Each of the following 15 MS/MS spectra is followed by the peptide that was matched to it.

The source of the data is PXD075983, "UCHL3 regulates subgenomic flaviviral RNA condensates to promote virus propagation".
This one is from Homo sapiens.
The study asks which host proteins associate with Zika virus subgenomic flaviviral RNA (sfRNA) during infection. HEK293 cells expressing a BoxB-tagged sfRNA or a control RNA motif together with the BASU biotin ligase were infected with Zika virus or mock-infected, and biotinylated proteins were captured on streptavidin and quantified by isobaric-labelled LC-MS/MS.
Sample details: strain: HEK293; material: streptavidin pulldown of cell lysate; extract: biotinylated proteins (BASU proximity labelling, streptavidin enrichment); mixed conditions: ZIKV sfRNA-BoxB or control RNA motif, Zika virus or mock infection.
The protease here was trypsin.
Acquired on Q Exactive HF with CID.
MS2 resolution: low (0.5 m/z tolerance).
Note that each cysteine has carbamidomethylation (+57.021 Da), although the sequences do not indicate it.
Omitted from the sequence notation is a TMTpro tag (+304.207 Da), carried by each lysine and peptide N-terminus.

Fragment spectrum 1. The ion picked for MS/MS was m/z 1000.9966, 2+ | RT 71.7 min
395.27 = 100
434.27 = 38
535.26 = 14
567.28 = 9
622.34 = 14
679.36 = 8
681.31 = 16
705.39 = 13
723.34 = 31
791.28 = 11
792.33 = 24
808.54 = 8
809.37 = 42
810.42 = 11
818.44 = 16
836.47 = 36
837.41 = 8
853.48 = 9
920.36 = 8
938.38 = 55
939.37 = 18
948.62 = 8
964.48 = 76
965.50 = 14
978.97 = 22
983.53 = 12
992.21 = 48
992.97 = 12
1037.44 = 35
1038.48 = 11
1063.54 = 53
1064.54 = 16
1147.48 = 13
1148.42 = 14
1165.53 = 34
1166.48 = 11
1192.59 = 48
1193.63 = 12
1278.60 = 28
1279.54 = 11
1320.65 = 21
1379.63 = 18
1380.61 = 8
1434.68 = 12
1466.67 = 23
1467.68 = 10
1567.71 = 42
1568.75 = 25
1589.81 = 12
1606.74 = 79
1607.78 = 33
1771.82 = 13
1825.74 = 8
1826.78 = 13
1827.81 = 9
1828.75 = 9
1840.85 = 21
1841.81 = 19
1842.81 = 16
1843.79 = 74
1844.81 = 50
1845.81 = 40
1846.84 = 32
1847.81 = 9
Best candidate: ETSTLQVEQNGDYGR, 0.99
Modifications: only the fixed ones
Error: +0.7 ppm
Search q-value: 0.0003
Fragment ions:
- 395.27: y3
- 434.27: b1
- 535.26: b2
- 567.28: y5
- 622.34: b3
- 681.31: y6
- 705.39: b4-H2O
- 723.34: b4
- 791.28: y7-H2O
- 792.33: y7-NH3
- 808.54: a5
- 809.37: y7
- 810.42: y7 isotope
- 818.44: b5-H2O
- 836.47: b5
- 837.41: b5 isotope
- 920.36: y8-H2O
- 938.38: y8
- 939.37: y8 isotope
- 964.48: b6
- 965.50: b6 isotope
- 992.21: parent-H2O++
- 1037.44: y9
- 1038.48: y9 isotope
- 1063.54: b7
- 1064.54: b7 isotope
- 1147.48: y10-H2O
- 1148.42: y10-NH3
- 1165.53: y10
- 1166.48: y10 isotope
- 1192.59: b8
- 1193.63: b8 isotope
- 1278.60: y11
- 1279.54: y11 isotope
- 1320.65: b9
- 1379.63: y12
- 1380.61: y12 isotope
- 1434.68: b10
- 1466.67: y13
- 1467.68: y13 isotope
- 1567.71: y14
- 1568.75: y14 isotope
- 1589.81: b12-NH3
- 1606.74: b12
- 1607.78: b12 isotope
- 1826.78: b14
- 1827.81: b14 isotope

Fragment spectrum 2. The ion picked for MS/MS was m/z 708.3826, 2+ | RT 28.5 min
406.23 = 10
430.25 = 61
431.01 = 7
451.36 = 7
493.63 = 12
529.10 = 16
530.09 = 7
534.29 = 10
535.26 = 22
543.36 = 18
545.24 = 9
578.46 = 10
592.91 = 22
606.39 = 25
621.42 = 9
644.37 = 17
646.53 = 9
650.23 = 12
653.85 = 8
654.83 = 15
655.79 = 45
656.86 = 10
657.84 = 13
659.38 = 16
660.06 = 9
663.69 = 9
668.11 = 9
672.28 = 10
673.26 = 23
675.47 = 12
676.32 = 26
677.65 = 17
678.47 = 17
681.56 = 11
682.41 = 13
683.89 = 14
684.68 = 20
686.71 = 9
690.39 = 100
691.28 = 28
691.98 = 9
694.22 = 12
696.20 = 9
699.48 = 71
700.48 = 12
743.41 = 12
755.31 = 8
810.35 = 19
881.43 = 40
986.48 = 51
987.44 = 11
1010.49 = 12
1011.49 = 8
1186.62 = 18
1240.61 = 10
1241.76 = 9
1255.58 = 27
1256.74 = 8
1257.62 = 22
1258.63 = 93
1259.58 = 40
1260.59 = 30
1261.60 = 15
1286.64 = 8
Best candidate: TEAHQDVVGR, 0.99
Modifications: only the fixed ones
Error: +1.2 ppm
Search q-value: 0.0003
Fragment ions:
- 406.23: b1
- 430.25: y4
- 535.26: b2
- 545.24: y5
- 606.39: b3
- 673.26: y6
- 699.48: parent-H2O++
- 743.41: b4
- 810.35: y7
- 881.43: y8
- 986.48: b6
- 987.44: b6 isotope
- 1010.49: y9
- 1011.49: y9 isotope

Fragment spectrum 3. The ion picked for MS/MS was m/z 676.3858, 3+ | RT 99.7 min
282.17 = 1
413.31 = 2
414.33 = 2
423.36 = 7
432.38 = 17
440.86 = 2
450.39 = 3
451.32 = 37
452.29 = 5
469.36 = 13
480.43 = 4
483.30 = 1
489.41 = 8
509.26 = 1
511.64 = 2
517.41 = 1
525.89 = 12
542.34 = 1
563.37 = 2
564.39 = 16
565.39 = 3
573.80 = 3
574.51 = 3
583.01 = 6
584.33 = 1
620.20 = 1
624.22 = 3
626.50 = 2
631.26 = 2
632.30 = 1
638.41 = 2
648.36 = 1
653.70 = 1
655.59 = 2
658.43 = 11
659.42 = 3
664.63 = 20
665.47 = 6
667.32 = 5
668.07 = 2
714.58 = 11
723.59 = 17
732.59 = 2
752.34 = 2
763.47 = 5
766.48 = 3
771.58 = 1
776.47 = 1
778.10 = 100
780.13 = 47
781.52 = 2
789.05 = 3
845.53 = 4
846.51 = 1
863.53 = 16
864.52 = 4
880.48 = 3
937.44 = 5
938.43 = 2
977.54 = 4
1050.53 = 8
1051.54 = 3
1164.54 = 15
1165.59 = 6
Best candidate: GFDQQGLNPTTLK, 0.99
Modifications: only the fixed ones
Error: +0.6 ppm
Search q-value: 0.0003
Fragment ions:
- 432.38: y5++
- 451.32: y1
- 452.29: y1 isotope
- 469.36: b6++
- 480.43: y6-H2O++
- 489.41: y6++
- 525.89: b7++
- 564.39: y2
- 583.01: b8++
- 624.22: b3
- 631.26: b9++
- 723.59: b11-H2O++
- 732.59: b11++
- 752.34: b4
- 766.48: y4
- 780.13: b12-H2O++
- 789.05: b12++
- 845.53: y5-H2O
- 846.51: y5-H2O isotope
- 863.53: y5
- 864.52: y5 isotope
- 880.48: b5
- 937.44: b6
- 938.43: b6 isotope
- 977.54: y6
- 1050.53: b7
- 1051.54: b7 isotope
- 1164.54: b8
- 1165.59: b8 isotope

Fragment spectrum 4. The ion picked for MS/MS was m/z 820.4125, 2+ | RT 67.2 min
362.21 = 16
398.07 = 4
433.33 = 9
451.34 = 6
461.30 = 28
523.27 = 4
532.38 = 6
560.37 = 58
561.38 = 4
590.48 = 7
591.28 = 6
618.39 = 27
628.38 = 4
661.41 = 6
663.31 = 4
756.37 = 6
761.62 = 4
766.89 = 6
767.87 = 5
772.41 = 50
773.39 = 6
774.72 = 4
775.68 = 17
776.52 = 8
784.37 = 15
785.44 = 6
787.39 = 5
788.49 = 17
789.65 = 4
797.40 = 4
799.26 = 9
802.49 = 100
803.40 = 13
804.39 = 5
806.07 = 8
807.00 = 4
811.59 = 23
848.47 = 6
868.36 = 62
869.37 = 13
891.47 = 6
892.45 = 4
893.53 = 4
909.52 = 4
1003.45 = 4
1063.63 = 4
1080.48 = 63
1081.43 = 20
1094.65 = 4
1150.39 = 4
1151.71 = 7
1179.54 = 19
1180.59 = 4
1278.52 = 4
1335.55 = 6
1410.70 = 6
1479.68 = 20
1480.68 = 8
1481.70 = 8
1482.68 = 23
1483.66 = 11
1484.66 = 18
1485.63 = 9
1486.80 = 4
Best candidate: GVVPDCANGYQR, 0.99
Modifications: only the fixed ones
Error: -0.3 ppm
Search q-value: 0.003
Fragment ions:
- 362.21: b1
- 433.33: a2
- 461.30: b2
- 523.27: y4
- 532.38: a3
- 560.37: b3
- 561.38: b3 isotope
- 772.41: b5
- 773.39: b5 isotope
- 811.59: parent-H2O++
- 868.36: y7
- 869.37: y7 isotope
- 1003.45: b7
- 1080.48: y9
- 1081.43: y9 isotope
- 1179.54: y10
- 1180.59: y10 isotope
- 1278.52: y11

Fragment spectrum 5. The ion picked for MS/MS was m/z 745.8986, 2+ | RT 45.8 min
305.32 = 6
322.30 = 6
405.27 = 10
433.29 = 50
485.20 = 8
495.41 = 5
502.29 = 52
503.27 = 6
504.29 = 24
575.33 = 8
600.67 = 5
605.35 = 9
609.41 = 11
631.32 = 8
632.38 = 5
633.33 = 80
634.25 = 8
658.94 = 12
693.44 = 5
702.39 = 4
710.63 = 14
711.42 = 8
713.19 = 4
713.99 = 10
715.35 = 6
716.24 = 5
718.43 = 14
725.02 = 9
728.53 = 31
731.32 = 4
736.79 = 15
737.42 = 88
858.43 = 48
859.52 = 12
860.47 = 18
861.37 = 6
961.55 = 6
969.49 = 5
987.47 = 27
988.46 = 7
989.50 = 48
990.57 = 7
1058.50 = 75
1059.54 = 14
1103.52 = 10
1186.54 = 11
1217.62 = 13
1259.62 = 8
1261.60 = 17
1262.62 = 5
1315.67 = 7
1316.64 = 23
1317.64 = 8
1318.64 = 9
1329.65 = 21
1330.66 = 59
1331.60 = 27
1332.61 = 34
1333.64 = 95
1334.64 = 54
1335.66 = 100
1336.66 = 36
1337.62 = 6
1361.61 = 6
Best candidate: QAEINENNVR, 0.99
Modifications: only the fixed ones
Error: +1.1 ppm
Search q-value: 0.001
Fragment ions:
- 405.27: a1
- 433.29: b1
- 502.29: y4
- 503.27: y4 isotope
- 504.29: b2
- 605.35: a3
- 631.32: y5
- 633.33: b3
- 634.25: b3 isotope
- 718.43: a4
- 736.79: parent-H2O++
- 858.43: y7
- 859.52: y7 isotope
- 860.47: b5
- 861.37: b5 isotope
- 961.55: a6
- 969.49: y8-H2O
- 987.47: y8
- 988.46: y8 isotope
- 989.50: b6
- 990.57: b6 isotope
- 1058.50: y9
- 1059.54: y9 isotope
- 1103.52: b7
- 1217.62: b8
- 1316.64: b9
- 1317.64: b9 isotope

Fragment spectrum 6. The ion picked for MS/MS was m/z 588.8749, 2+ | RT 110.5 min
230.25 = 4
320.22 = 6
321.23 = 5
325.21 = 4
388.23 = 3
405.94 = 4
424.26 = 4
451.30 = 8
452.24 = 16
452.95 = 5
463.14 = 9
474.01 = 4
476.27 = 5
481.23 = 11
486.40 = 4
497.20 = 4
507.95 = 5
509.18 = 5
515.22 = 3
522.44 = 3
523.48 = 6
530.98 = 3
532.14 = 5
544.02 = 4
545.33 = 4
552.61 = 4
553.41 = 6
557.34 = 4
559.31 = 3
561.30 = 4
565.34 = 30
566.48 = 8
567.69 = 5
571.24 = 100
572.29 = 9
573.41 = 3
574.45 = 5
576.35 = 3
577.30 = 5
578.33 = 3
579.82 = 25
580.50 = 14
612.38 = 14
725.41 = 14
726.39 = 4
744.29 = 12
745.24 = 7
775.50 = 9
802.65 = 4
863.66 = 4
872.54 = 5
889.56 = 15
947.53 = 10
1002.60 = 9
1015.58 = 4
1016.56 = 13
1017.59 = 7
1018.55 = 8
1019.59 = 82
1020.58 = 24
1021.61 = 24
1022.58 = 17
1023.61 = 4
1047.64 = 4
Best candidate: FLPLNIR, 0.98
Modifications: only the fixed ones
Error: +0.1 ppm
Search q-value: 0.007
Fragment ions:
- 424.26: a1
- 452.24: b1
- 515.22: y4
- 565.34: b2
- 566.48: b2 isotope
- 579.82: parent-H2O++
- 612.38: y5
- 725.41: y6
- 726.39: y6 isotope
- 775.50: b4
- 872.54: b5-NH3
- 889.56: b5
- 1002.60: b6

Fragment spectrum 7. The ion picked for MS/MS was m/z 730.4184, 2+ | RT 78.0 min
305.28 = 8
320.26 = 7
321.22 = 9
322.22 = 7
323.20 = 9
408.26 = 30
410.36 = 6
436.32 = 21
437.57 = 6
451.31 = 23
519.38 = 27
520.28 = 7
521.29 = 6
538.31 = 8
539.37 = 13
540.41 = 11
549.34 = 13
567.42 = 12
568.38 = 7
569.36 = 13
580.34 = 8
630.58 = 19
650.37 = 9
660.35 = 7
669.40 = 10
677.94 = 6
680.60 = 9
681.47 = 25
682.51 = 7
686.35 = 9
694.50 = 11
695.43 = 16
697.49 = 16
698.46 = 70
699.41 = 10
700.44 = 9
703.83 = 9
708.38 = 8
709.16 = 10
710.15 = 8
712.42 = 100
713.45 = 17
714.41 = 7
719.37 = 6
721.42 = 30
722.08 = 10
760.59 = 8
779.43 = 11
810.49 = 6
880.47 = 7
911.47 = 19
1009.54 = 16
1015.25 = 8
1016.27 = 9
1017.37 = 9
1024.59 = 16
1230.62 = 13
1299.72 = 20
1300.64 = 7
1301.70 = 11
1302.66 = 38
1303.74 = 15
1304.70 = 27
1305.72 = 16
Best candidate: MITETEK, 0.99
Modifications: only the fixed ones
Error: -1.8 ppm
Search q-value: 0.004
Fragment ions:
- 408.26: a1
- 436.32: b1
- 451.31: y1
- 549.34: b2
- 580.34: y2
- 650.37: b3
- 681.47: y3
- 682.51: y3 isotope
- 721.42: parent-H2O++
- 779.43: b4
- 810.49: y4
- 880.47: b5
- 911.47: y5
- 1009.54: b6
- 1024.59: y6

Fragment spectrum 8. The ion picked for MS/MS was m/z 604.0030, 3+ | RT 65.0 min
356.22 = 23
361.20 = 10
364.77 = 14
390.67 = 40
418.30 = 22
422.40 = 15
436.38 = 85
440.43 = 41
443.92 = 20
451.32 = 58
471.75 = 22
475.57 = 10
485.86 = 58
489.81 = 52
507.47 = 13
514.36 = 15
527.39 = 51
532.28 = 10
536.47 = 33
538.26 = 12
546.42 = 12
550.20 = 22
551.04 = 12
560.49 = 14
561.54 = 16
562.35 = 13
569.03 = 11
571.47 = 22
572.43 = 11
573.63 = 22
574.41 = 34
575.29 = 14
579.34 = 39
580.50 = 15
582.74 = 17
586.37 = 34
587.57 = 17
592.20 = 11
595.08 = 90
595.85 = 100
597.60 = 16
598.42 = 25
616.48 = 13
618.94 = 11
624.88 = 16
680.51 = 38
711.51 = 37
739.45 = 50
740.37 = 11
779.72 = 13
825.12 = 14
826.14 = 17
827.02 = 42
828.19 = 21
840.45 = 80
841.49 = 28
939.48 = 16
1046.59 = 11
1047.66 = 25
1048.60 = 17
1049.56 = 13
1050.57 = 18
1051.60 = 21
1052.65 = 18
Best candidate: LGVHCVTCQK, 0.99
Modifications: only the fixed ones
Error: -0.8 ppm
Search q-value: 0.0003
Fragment ions:
- 356.22: b4++
- 418.30: b1
- 436.38: b5++
- 451.32: y1
- 485.86: b6++
- 536.47: b7++
- 546.42: a3
- 550.20: y6++
- 574.41: b3
- 575.29: b3 isotope
- 579.34: y2
- 580.50: y2 isotope
- 616.48: b8++
- 618.94: y7++
- 680.51: b9++
- 711.51: b4
- 739.45: y3
- 740.37: y3 isotope
- 840.45: y4
- 841.49: y4 isotope
- 939.48: y5

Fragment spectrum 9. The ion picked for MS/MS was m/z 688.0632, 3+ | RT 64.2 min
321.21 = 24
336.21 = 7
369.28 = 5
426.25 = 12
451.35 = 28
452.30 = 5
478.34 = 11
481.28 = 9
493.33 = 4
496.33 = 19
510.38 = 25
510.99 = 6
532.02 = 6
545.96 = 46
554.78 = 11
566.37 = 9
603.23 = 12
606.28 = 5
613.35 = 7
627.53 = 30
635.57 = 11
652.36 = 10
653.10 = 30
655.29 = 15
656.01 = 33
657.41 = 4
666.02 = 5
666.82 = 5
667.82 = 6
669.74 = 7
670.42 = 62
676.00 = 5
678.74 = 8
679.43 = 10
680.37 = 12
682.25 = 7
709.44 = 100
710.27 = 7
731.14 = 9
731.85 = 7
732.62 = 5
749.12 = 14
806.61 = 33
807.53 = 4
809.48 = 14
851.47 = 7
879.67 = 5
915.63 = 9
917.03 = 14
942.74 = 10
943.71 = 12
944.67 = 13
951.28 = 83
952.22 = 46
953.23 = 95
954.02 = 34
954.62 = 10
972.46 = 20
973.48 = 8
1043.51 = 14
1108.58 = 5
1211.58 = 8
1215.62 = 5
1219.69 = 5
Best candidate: KNPAAYENDK, 0.99
Modifications: only the fixed ones
Error: +0.1 ppm
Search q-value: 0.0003
Fragment ions:
- 369.28: b1++
- 426.25: b2++
- 451.35: y1
- 452.30: y1 isotope
- 510.38: b4++
- 545.96: b5++
- 566.37: y2
- 606.28: y8++
- 627.53: b6++
- 680.37: y3
- 709.44: a1
- 749.12: b8++
- 806.61: b9++
- 809.48: y4
- 851.47: b2
- 972.46: y5
- 973.48: y5 isotope
- 1043.51: y6
- 1211.58: y8

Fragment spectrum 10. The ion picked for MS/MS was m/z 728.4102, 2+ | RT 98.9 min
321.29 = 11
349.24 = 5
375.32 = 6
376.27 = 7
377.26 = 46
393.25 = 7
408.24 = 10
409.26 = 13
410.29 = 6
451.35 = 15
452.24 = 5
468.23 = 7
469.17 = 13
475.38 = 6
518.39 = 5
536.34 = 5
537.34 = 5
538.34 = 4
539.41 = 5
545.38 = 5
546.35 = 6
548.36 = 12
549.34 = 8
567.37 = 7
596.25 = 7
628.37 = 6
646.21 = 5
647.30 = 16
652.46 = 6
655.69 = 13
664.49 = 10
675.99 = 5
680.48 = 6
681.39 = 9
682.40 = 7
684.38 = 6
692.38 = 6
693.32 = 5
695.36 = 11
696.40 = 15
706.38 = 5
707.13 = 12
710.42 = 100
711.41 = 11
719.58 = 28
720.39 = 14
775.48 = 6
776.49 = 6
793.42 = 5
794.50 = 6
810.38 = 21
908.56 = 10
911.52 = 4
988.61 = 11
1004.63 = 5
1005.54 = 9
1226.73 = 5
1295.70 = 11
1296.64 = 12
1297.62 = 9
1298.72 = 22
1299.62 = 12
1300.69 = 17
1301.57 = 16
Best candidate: M(ox)DNVQPK, 0.98
Modifications: oxidation on M1
Error: +0.7 ppm
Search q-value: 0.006
Fragment ions:
- 451.35: y1
- 539.41: a2
- 548.36: y2
- 567.37: b2
- 664.49: b3-NH3
- 681.39: b3
- 719.58: parent-H2O++
- 775.48: y4
- 908.56: b5
- 988.61: b6-NH3
- 1004.63: y6
- 1005.54: b6

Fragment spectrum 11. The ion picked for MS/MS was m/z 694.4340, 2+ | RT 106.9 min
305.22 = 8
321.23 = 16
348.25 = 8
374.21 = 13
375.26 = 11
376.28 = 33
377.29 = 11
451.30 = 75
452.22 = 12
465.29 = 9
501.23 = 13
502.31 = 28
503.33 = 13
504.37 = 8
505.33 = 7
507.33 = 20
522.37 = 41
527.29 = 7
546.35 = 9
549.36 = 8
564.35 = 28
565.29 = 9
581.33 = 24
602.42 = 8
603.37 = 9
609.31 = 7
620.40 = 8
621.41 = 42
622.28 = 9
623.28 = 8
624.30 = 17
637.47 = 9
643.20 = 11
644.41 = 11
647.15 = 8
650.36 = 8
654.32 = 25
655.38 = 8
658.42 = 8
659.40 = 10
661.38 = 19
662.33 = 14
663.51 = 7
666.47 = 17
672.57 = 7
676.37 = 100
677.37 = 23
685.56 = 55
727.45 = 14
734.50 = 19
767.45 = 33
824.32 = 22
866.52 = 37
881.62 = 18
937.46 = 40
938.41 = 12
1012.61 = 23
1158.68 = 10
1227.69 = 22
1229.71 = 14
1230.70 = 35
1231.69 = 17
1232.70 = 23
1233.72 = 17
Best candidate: AMFLVAK, 0.99
Modifications: only the fixed ones
Error: -1.4 ppm
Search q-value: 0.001
Fragment ions:
- 348.25: a1
- 376.28: b1
- 377.29: b1 isotope
- 451.30: y1
- 452.22: y1 isotope
- 507.33: b2
- 522.37: y2
- 603.37: y3-H2O
- 621.41: y3
- 622.28: y3 isotope
- 654.32: b3
- 655.38: b3 isotope
- 685.56: parent-H2O++
- 734.50: y4
- 767.45: b4
- 866.52: b5
- 881.62: y5
- 937.46: b6
- 938.41: b6 isotope
- 1012.61: y6

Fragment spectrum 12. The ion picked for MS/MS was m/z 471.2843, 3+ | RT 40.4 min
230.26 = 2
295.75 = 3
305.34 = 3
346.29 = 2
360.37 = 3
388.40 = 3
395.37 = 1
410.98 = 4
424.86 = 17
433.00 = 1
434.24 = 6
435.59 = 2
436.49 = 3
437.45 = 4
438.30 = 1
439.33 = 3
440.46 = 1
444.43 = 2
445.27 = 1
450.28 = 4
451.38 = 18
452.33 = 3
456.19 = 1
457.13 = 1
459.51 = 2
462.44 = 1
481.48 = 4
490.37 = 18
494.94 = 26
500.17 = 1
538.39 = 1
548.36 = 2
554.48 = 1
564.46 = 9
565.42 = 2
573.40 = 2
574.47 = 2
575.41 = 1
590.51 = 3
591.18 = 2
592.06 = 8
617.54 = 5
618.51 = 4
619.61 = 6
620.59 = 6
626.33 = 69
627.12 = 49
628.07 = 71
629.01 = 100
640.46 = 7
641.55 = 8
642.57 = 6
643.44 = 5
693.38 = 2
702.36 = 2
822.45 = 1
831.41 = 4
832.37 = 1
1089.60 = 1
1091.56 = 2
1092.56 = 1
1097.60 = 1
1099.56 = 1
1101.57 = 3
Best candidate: QSAQELK, 0.90
Modifications: only the fixed ones
Error: -1.2 ppm
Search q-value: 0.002
Fragment ions:
- 360.37: b4++
- 424.86: b5++
- 434.24: y1-NH3
- 451.38: y1
- 452.33: y1 isotope
- 490.37: y6++
- 564.46: y2
- 565.42: y2 isotope
- 693.38: y3
- 702.36: b4-NH3
- 831.41: b5-NH3
- 832.37: b5-NH3 isotope

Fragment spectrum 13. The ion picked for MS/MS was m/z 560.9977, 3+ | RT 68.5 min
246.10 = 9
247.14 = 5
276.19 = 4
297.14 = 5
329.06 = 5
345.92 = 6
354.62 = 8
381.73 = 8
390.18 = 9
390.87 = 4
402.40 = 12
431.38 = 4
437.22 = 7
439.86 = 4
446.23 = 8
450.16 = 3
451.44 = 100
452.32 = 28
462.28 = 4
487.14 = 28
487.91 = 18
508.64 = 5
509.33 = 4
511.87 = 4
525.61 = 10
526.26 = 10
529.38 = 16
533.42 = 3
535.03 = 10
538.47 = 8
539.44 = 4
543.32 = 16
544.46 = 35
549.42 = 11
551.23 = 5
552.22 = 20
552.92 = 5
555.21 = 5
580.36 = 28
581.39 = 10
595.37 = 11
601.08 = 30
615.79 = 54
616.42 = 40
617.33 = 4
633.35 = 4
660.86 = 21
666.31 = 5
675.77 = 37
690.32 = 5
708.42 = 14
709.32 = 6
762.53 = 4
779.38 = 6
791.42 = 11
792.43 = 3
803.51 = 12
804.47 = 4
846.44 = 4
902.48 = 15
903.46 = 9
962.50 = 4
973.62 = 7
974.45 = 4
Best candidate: QQEIVAQEK, 0.99
Modifications: only the fixed ones
Error: +0.6 ppm
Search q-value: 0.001
Fragment ions:
- 390.18: y4++
- 402.40: b4++
- 439.86: y5++
- 451.44: y1
- 452.32: y1 isotope
- 533.42: a2
- 543.32: b2-H2O
- 580.36: y2
- 581.39: y2 isotope
- 615.79: b8++
- 690.32: b3
- 708.42: y3
- 709.32: y3 isotope
- 779.38: y4
- 803.51: b4
- 804.47: b4 isotope
- 902.48: b5
- 903.46: b5 isotope

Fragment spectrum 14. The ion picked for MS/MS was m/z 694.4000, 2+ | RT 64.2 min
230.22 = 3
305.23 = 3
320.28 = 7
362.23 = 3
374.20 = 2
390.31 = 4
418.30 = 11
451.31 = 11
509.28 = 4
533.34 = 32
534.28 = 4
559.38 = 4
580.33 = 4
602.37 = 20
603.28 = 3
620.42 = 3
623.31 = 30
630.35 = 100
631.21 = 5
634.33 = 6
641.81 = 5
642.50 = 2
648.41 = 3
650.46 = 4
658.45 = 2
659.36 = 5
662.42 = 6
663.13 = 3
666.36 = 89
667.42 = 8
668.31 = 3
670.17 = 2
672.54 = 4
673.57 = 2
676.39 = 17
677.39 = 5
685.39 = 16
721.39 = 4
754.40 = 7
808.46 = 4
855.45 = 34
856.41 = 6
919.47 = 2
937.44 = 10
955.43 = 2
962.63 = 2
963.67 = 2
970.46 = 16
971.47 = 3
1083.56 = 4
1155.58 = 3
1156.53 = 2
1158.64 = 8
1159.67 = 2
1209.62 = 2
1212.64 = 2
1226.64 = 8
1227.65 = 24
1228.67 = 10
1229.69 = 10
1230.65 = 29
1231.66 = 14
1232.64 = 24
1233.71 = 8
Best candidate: LDTSSEK, 0.99
Modifications: only the fixed ones
Error: +0.2 ppm
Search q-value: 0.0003
Fragment ions:
- 390.31: a1
- 418.30: b1
- 451.31: y1
- 533.34: b2
- 534.28: b2 isotope
- 580.33: y2
- 634.33: b3
- 667.42: y3
- 668.31: y3 isotope
- 685.39: parent-H2O++
- 721.39: b4
- 754.40: y4
- 808.46: b5
- 855.45: y5
- 856.41: y5 isotope
- 919.47: b6-H2O
- 937.44: b6
- 970.46: y6
- 971.47: y6 isotope

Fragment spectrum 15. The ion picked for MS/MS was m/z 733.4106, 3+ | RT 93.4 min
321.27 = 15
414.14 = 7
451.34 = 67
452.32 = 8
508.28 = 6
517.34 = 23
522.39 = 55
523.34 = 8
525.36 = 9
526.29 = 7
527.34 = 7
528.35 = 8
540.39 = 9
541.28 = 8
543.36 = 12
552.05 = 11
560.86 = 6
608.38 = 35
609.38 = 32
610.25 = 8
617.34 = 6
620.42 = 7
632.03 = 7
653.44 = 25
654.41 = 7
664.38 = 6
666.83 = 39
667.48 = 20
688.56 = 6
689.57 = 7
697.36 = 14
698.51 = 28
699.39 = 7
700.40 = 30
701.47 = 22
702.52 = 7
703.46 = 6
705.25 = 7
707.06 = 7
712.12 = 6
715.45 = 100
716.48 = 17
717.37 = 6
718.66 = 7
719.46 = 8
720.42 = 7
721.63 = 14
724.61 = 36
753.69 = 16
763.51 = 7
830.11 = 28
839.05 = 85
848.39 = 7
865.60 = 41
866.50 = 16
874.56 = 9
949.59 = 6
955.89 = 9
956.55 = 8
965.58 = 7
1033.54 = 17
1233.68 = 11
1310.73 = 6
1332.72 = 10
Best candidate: ETEVGNVSLVEQSAK, 0.99
Modifications: only the fixed ones
Error: +0.6 ppm
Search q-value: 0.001
Fragment ions:
- 451.34: y1
- 452.32: y1 isotope
- 508.28: b7-H2O++
- 517.34: b2-H2O or b7++
- 522.39: y2
- 523.34: y2 isotope
- 552.05: b8-H2O++
- 560.86: b8++
- 608.38: b9-H2O++
- 609.38: y3
- 610.25: y3 isotope
- 617.34: b9++
- 664.38: b3
- 666.83: b10++
- 718.66: y11++
- 719.46: y4-H2O
- 763.51: b4
- 830.11: b13-H2O++
- 839.05: b13++
- 848.39: y5-H2O
- 865.60: b14-H2O++
- 866.50: y5
- 965.58: y6
- 1033.54: b7
- 1233.68: b9
- 1332.72: b10